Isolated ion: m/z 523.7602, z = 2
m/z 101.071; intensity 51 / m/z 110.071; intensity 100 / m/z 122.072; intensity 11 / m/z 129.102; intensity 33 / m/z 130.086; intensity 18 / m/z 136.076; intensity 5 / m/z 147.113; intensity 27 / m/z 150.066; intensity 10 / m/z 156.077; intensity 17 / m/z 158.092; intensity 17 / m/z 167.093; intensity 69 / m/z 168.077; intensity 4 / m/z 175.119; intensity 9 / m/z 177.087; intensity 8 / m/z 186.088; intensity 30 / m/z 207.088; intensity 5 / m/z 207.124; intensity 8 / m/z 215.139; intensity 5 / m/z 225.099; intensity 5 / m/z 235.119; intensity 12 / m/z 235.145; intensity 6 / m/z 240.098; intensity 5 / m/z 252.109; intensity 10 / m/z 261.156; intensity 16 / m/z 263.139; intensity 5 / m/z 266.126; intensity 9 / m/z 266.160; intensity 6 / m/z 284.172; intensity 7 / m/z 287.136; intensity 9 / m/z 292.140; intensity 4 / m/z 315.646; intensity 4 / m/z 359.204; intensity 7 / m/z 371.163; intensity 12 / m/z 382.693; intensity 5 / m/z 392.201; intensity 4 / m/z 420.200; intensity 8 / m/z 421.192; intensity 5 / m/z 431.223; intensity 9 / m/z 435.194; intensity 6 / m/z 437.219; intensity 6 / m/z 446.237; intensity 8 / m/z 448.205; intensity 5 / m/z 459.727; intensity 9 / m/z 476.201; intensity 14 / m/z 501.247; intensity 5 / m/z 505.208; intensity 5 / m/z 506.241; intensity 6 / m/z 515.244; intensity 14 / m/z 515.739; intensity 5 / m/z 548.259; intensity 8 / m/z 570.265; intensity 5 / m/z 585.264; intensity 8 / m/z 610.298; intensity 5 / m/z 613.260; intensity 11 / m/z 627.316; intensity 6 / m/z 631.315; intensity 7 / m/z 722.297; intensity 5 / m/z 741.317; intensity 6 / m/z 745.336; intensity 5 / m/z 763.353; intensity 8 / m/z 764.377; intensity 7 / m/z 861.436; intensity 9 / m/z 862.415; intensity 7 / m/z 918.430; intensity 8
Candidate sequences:
1. [Carbamidomethyl]-AGPHQQSHK [85%]
Modified residues: carbamidomethylation on the N-terminus | Molecular formula: C43H67N17O14 | Calculated monoisotopic mass: 1045.5053 Da | Precursor error: +0.5 ppm | Matched intensity: 57% | Taxon: Homo sapiens | Precursor neutral mass: 1045.506 Da
Assigned peaks: {"a(1)": 101.071, "imm(H)": 110.071, "y(1)-H2O": 129.102, "y(1)-NH3": 130.086, "y(1)": 147.113, "a(2)": 158.092, "b(2)-H2O": 168.077, "b(2)": 186.088, "internal SH-H2O": 207.088, "internal PH-CO": 207.124, "internal SH": 225.099, "internal PH": 235.119, "internal HQ": 266.126, "y(2)-H2O": 266.160, "y(2)": 284.172, "internal GPH": 292.140, "y(6)++": 382.693, "a(4)": 392.201, "b(4)": 420.200, "y(7)++": 431.223, "y(8)++": 459.727, "precursor-NH3++": 515.244, "b(5)": 548.259, "y(5)-NH3": 610.298, "y(5)": 627.316, "b(7)-H2O": 745.336, "b(7)": 763.353, "y(6)": 764.377, "y(7)": 861.436}

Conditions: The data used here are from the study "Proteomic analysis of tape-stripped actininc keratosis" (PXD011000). The analysed material came from Homo sapiens. Sample details: material: skin stratum corneum (tape strip); clinical group: actinic keratosis lesion. The proteins had been digested by trypsin. Spectra were recorded on Q Exactive using HCD fragmentation.